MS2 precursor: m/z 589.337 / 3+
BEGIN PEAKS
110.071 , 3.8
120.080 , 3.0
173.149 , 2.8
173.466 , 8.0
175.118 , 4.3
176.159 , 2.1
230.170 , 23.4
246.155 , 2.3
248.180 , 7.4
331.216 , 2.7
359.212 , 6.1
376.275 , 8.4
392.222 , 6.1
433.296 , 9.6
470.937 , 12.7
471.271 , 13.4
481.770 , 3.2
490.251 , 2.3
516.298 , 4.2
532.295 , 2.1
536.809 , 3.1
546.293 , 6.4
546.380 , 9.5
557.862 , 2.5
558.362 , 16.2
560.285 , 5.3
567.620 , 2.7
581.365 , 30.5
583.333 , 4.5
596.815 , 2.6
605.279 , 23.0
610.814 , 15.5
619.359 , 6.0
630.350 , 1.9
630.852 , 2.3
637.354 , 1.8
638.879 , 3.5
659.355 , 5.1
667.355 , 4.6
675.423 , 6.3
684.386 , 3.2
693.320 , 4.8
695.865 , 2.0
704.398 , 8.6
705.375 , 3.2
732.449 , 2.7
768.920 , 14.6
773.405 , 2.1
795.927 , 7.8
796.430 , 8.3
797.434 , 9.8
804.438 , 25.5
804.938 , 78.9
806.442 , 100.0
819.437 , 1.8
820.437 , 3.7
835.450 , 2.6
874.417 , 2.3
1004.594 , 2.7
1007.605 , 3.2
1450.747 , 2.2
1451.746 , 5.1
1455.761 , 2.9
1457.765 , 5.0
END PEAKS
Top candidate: (tmt)-EMDK(tmt)EEIGK(tmt) (prob. 99%)
Backbone bonds with an ion: 8 of 8
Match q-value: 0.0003
From protein: NADH:flavin oxidoreductase/NADH oxidase N-terminal domain-containing protein (CTHT_0052870, G0SDS9)
Species: Chaetomium thermophilum
Assignments: 230.170 (whole tag), 331.216 (a1+), 359.212 (b1+), 376.275 (y1+), 433.296 (y2+), 481.770 (b4++), 490.251 (b2+), 546.293 (b5++), 546.380 (y3+), 581.365 (y6++), 583.333 (parent-H2O+++), 605.279 (b3+), 610.814 (b6++), 638.879 (y7++), 667.355 (b7++), 675.423 (y4+), 695.865 (b8++), 704.398 (y8++)

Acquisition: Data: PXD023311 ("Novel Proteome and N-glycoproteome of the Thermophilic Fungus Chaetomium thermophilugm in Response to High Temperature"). The sample comes from Thermochaetoides thermophila. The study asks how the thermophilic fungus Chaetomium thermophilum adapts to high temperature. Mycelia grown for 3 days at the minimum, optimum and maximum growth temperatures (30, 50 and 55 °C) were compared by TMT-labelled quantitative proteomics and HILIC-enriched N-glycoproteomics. Sample details: strain: CGMCC 3.17990; material: mycelium; medium: CCM medium; time: 3 days growth; temperature: 30, 50 and 55 °C mixed in one TMT set; fraction: 7. Proteins were cut into peptides with trypsin. The peptide ions were fragmented by HCD; the mass spectrometer was Q Exactive Plus.